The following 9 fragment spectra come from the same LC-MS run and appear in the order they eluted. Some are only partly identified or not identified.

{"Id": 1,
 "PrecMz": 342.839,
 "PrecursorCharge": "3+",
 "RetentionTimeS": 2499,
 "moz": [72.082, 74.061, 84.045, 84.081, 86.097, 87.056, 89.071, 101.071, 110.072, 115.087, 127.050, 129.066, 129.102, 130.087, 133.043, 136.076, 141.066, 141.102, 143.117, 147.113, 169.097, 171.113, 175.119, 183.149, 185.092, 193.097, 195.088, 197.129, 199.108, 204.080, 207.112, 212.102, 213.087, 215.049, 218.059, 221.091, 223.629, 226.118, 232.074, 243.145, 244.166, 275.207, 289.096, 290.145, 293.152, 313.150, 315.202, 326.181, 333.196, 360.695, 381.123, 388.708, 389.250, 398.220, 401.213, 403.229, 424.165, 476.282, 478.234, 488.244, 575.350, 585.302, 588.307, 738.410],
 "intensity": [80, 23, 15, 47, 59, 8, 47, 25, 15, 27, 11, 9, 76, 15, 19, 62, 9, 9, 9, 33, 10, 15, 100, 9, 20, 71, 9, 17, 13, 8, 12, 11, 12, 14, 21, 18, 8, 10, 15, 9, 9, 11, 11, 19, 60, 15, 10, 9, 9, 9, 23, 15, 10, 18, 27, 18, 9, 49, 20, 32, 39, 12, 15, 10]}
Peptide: AC[+57.0215]GYVSNKK (99%)
Calculated monoisotopic mass: 1025.4964 Da
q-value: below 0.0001
Stretches of unproven order: none
Labelled peaks: 72.082 is V immonium, 74.061 is y1^2+, 84.081 is K-17 immonium, 87.056 is N immonium, 129.102 is y1-18, 130.087 is y1-17, 133.043 is C(cam) immonium, 136.076 is Y immonium, 147.113 is y1, 204.080 is a2, 232.074 is b2, 275.207 is y2, 289.096 is b3, 381.123 is int. C[+57.0215]GY, 389.250 is y3, 398.220 is y7^2+, 476.282 is y4, 478.234 is y8^2+, 575.350 is y5, 738.410 is y6

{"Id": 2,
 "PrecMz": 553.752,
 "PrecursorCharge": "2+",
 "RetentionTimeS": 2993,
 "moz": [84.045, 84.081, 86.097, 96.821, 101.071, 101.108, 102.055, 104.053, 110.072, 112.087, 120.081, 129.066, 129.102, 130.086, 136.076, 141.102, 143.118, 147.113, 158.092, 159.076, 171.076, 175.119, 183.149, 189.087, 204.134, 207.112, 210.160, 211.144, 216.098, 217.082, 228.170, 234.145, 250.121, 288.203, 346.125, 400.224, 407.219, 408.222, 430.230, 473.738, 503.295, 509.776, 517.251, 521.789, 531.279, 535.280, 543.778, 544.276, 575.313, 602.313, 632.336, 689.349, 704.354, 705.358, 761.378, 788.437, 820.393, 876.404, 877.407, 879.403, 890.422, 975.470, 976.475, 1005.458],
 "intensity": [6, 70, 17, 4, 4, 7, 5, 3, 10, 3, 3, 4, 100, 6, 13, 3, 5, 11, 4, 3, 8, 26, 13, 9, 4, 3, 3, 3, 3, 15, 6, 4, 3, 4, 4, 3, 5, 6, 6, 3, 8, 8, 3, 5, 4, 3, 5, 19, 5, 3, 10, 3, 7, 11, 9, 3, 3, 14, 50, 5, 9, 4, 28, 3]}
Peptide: TDEEESQLR (99%)
Calculated monoisotopic mass: 1105.4887 Da
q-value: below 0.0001
Stretches of unproven order: S6-Q7
Labelled peaks: 84.045 is E-18 immonium, 86.097 is L/I immonium, 101.071 is Q immonium, 102.055 is E immonium, 112.087 is R-17 immonium, 158.092 is y1-17, 175.119 is y1, 189.087 is a2, 217.082 is b2, 288.203 is y2, 346.125 is b3, 503.295 is y4, 632.336 is y5, 761.378 is y6, 890.422 is y7, 1005.458 is y8

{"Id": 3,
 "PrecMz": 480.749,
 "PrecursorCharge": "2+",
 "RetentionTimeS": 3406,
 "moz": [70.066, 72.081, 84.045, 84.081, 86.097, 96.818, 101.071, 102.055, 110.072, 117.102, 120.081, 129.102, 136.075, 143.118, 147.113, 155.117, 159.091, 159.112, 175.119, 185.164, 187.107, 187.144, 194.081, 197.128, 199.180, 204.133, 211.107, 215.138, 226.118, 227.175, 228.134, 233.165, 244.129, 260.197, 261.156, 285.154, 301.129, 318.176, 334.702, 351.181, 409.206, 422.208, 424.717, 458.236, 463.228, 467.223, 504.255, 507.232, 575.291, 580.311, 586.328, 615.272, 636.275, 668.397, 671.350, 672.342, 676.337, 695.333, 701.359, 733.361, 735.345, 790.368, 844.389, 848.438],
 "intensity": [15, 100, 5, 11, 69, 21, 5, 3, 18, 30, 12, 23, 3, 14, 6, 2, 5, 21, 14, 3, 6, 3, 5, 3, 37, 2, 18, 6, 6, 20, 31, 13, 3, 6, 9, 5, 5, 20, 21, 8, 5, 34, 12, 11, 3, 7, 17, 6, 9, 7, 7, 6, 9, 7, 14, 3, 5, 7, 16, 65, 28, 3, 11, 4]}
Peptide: VQGTAWGGGK (99%)
Calculated monoisotopic mass: 959.4825 Da
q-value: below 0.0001
Stretches of unproven order: V1-Q2
Labelled peaks: 72.081 is V immonium, 84.045 is Q-17 immonium, 84.081 is K-17 immonium, 101.071 is Q immonium, 129.102 is y1-18, 147.113 is y1, 159.091 is W immonium, 187.107 is y2-17, 204.133 is y2, 211.107 is b2-17, 228.134 is b2, 244.129 is y3-17, 261.156 is y3, 285.154 is b3, 301.129 is int. WGG, 318.176 is y4, 422.208 is y9-18^2+, 504.255 is y5, 575.291 is y6, 676.337 is y7, 733.361 is y8, 844.389 is y9-17

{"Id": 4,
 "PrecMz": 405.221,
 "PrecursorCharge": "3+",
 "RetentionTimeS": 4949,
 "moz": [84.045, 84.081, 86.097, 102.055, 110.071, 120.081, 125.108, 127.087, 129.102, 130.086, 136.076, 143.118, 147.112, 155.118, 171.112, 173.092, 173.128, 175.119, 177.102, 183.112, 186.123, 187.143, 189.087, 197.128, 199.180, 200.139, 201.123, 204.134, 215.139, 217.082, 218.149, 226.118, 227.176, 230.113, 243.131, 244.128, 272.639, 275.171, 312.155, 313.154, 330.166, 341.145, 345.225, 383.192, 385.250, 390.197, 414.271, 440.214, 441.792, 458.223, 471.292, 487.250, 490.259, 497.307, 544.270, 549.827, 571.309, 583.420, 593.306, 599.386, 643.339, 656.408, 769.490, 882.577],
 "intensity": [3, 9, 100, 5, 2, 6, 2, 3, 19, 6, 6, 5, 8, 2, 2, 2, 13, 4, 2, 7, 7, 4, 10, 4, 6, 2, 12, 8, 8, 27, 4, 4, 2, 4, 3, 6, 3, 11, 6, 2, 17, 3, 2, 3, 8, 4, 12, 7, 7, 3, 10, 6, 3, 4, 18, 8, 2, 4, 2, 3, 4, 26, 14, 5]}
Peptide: EVTAGLVGPDAGK (99%)
Calculated monoisotopic mass: 1212.6350 Da
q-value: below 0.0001
Stretches of unproven order: E1-T3, A4-G5
Labelled peaks: 84.045 is E-18 immonium, 84.081 is K-17 immonium, 86.097 is L/I immonium, 102.055 is a1, 129.102 is y1-18, 130.086 is y1-17, 143.118 is int. GL-28, 147.112 is y1, 171.112 is int. GL, 173.092 is int. TA, 186.123 is y2-18, 201.123 is a2, 204.134 is y2, 230.113 is int. TAG, 244.128 is y5^2+, 272.639 is y6^2+, 275.171 is y3, 312.155 is b3-18, 330.166 is b3, 341.145 is int. GPDA, 383.192 is b4-18, 390.197 is y4, 440.214 is b5-18, 458.223 is b5, 487.250 is y5, 544.270 is y6, 571.309 is b6, 643.339 is y7

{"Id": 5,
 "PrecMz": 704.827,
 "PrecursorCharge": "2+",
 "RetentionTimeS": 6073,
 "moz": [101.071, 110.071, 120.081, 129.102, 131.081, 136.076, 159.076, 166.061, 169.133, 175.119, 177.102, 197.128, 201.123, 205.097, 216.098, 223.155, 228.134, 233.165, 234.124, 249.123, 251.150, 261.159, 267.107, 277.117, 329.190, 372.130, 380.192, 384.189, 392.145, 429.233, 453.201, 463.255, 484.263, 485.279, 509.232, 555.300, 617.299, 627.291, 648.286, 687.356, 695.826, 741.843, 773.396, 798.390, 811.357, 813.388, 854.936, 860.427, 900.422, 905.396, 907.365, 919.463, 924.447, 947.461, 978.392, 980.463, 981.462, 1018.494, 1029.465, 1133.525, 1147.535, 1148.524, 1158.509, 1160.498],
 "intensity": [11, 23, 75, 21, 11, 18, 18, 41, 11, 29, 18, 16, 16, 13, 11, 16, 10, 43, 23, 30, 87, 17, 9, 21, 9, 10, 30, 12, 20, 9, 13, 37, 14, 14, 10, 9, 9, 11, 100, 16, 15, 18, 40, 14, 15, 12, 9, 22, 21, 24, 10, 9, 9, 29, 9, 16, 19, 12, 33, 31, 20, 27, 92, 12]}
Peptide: IHEESSVSSMFR (99%)
Calculated monoisotopic mass: 1407.6453 Da
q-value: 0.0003
Stretches of unproven order: S6-V7, S8-F11
Labelled peaks: 110.071 is H immonium, 120.081 is F immonium, 175.119 is y1, 223.155 is a2, 251.150 is b2, 380.192 is b3, 509.232 is b4, 627.291 is y5, 648.286 is y11^2+, 695.826 is precursor-18^2+, 813.388 is y7, 900.422 is y8, 1029.465 is y9, 1158.509 is y10
Probable co-eluting peptide: FEDASSPLMEQR (2+), giving 277.117 is b2, 392.145 is b3, 773.396 is y6, 860.427 is y7, 947.461 is y8, 1018.494 is y9, 1133.525 is y10

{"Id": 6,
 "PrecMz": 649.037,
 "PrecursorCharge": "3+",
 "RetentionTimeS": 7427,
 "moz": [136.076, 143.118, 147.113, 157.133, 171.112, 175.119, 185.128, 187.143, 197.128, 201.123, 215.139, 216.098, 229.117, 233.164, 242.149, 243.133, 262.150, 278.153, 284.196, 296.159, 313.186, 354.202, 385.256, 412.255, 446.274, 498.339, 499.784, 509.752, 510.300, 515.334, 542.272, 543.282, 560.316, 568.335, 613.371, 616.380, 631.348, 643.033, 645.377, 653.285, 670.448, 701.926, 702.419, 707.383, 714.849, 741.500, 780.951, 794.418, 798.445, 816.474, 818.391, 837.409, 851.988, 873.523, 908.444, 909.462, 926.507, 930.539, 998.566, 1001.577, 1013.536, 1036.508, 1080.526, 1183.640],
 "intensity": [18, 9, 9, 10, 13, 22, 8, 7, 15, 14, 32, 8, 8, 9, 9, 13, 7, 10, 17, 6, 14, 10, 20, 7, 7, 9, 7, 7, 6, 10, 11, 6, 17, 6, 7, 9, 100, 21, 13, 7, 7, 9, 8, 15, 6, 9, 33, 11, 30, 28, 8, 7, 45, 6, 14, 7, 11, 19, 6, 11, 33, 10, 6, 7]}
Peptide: ELAAGTIHRPVVADLQVR (90%)
Calculated monoisotopic mass: 1944.0905 Da
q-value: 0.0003
Stretches of unproven order: E1-L2, G5-T6, H8-D14, L15-V17
Labelled peaks: 175.119 is y1, 215.139 is a2, 243.133 is b2, 296.159 is b3-18, 313.186 is int. LAAG, 515.334 is y4, 543.282 is b6, 568.335 is y10-17^2+, 643.033 is precursor-18^3+, 645.377 is y11^2+, 701.926 is y12^2+, 707.383 is b14-17^2+, 780.951 is y14^2+, 816.474 is y15^2+, 851.988 is y16^2+
Probable co-eluting peptide: IGISQGQDLPLR (2+), giving 171.112 is b2, 284.196 is b3, 385.256 is y3, 498.339 is y4, 613.371 is y5, 798.445 is y7, 926.507 is y8, 1013.536 is y9, 1183.640 is y11

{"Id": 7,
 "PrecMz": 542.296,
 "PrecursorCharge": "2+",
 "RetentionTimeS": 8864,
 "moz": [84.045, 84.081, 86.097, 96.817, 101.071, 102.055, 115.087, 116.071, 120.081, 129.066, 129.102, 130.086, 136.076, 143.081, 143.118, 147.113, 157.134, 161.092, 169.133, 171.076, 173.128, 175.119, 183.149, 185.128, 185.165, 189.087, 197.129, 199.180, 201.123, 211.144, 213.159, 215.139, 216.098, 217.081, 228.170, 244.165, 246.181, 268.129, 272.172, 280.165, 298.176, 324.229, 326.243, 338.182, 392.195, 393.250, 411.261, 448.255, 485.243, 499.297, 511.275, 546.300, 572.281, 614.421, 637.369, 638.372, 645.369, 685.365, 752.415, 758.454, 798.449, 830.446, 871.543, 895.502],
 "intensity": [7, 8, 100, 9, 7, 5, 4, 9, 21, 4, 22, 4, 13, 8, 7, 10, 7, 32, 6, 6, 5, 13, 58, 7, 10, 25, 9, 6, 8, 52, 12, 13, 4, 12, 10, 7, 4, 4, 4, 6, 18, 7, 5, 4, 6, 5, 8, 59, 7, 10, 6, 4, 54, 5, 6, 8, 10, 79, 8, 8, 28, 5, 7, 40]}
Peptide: TSPLISFYR (99%)
Calculated monoisotopic mass: 1082.5760 Da
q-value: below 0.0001
Stretches of unproven order: T1-S2, S6-F7
Labelled peaks: 86.097 is L/I immonium, 120.081 is F immonium, 136.076 is Y immonium, 161.092 is a2, 171.076 is b2-18, 173.128 is int. IS-28, 175.119 is y1, 183.149 is int. PL-28, 189.087 is b2, 201.123 is int. IS, 211.144 is int. PL, 268.129 is b3-18, 280.165 is int. SPL-18, 298.176 is int. SPL, 324.229 is int. PLI, 338.182 is y2, 411.261 is int. SPLI, 448.255 is y7^2+, 572.281 is y4, 685.365 is y5, 798.449 is y6, 895.502 is y7

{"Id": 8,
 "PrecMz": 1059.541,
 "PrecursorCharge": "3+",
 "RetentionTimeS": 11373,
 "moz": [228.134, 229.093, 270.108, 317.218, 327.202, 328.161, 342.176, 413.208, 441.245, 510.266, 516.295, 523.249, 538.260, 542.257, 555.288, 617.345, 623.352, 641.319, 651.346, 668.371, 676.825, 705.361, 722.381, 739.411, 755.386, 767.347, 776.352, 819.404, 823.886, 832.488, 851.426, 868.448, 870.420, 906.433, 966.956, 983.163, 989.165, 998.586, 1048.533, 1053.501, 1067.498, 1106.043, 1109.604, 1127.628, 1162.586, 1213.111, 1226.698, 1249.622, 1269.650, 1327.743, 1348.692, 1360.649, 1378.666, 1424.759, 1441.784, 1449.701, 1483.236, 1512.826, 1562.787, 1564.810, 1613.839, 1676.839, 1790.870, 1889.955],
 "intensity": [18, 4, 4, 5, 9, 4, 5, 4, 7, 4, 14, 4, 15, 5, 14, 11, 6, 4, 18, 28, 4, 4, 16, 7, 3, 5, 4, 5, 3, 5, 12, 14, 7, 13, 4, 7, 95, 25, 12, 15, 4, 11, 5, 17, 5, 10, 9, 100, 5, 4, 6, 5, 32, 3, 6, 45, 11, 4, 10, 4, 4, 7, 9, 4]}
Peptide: LTLPM[+15.9949]SGTGSAAM[+15.9949]EATLANTVEPGDTVLVAVK (60%)
Labelled peaks: 317.218 is y3, 998.586 is y10, 1127.628 is y11, 1226.698 is y12, 1327.743 is y13, 1424.759 is y14-17, 1441.784 is y14, 1512.826 is y15

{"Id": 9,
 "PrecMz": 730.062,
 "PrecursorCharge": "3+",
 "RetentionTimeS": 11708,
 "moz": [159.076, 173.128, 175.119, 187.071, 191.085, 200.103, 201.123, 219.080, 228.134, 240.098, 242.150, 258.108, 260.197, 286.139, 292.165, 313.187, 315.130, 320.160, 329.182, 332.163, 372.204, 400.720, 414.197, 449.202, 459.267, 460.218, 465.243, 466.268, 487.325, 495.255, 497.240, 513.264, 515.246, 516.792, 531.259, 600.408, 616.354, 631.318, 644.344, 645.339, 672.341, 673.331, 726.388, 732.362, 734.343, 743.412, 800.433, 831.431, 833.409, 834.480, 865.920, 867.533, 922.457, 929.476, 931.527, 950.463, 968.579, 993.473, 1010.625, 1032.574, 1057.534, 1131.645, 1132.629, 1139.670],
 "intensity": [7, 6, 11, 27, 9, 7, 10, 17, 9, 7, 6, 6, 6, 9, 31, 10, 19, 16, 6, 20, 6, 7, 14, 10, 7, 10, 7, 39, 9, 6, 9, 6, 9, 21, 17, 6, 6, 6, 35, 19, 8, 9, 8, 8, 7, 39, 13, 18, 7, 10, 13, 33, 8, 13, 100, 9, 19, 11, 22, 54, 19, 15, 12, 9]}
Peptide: M[+15.9949]ALQALVGEQVTPSM[+15.9949]LNLLK (99%)
Calculated monoisotopic mass: 2187.1643 Da
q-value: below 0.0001
Stretches of unproven order: M1-A2, S14-M15, N17-L18, L19-K20
Labelled peaks: 159.076 is int. GE-28, 173.128 is int. VT-28, 187.071 is int. GE, 191.085 is a2, 200.103 is int. QA, 201.123 is int. VT, 219.080 is b2, 228.134 is int. QV, 240.098 is int. EQ-18, 242.150 is int. LQ, 258.108 is int. EQ, 260.197 is y2, 286.139 is int. VGE, 313.187 is int. ALQ, 315.130 is int. GEQ, 329.182 is int. QVT, 332.163 is b3, 414.197 is int. VGEQ, 460.218 is b4, 466.268 is y8^2+, 487.325 is y4, 516.792 is y9^2+, 531.259 is b5, 600.408 is y5, 644.344 is b6, 672.341 is int. PSM[+15.9949]LNL, 726.388 is b7-17, 743.412 is b7, 800.433 is b8, 834.480 is y7, 867.533 is y8-64, 929.476 is b9, 931.527 is y8, 968.579 is y9-64, 1032.574 is y9, 1057.534 is b10, 1131.645 is y10

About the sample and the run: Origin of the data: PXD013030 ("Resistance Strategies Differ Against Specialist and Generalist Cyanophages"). Sample conditions: organism: Synechococcus; treatment: cyanophage infection. Protease used: trypsin. Measured on Q Exactive (HCD).